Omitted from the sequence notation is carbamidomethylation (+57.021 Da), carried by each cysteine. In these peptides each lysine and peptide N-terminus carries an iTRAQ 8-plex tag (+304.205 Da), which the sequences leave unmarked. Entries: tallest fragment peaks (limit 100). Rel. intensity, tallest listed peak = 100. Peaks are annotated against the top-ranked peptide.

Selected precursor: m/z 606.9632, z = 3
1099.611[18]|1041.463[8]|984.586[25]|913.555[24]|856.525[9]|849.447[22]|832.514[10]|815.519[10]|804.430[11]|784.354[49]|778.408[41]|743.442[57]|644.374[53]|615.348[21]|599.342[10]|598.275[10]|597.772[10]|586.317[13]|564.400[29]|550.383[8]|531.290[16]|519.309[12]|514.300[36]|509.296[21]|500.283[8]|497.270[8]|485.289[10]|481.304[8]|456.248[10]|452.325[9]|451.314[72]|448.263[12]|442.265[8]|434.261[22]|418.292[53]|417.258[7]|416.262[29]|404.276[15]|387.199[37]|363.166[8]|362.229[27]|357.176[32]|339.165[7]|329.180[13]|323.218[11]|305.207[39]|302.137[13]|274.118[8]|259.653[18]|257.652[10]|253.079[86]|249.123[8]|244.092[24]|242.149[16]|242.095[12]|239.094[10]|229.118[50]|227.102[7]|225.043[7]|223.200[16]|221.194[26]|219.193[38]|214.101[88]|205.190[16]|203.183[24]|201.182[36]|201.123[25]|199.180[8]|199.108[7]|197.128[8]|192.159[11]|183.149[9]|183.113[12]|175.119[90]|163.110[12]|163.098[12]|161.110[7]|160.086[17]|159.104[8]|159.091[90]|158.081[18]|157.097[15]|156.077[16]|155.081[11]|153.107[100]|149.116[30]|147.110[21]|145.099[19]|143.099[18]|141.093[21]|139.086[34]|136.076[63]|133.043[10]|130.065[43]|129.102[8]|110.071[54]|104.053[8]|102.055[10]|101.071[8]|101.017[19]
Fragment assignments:
- y1 +R, 175.119
- y4 +PLE, 514.300
- y4++, 257.652
- y5 +T, 615.348
- y6 +Y, 778.408
- y7 +A, 849.447
- b1 +G, 362.229
- b2 +F, 509.296
- b4 +CD, 784.354
- b6 +WA, 1041.463
- y4-NH3, 497.270
- a2, 481.304
- Imm-E, 102.055
- Imm-C(cam), 133.043
- Imm-Y, 136.076
- Imm-W, 159.091
Peptide call: GFCDWAYTPLER
How sure: near certain
Modifications: only the fixed ones | Error: -2.0 ppm | Intensity explained: 22% | Cleavages seen: 8 of 11 | Precursor neutral mass: 1817.868 Da | Termini: one end was not made by the enzyme

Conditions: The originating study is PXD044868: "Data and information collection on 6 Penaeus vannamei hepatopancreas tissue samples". The sample was prepared from Penaeus vannamei. Conditions of this sample: material: hepatopancreas; treatment: white spot syndrome virus infection; time: 12 h post infection. Protein cleavage by trypsin. Data acquired on Q Exactive HF.